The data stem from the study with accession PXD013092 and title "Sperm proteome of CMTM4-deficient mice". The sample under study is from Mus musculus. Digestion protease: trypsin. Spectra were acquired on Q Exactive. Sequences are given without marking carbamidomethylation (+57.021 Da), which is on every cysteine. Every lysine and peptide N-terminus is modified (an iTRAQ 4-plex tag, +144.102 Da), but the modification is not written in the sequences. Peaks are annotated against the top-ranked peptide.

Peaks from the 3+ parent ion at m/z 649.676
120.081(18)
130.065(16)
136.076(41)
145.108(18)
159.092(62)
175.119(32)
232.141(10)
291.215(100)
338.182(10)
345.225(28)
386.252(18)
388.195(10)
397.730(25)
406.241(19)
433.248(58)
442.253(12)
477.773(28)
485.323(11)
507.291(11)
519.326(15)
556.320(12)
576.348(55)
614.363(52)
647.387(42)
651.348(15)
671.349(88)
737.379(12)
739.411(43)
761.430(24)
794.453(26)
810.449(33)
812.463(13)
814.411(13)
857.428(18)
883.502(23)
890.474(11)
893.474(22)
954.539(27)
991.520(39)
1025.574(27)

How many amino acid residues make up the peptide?
Peptide length = 15 residues.

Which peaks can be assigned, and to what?
175.119 (y1), 338.182 (y2), 647.387 (y5), 761.430 (y6), 890.474 (y7), 991.520 (y8), 232.141 (b1), 345.225 (b2), 556.320 (b4), 671.349 (b5), 857.428 (b6), 136.076 (immonium Y), 159.092 (immonium W), 145.108 (whole tag)

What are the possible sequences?
SLPNDWVTENPVLYR
Assignment confidence: high

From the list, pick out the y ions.
y1, y2, y5, y6, y7 and y8.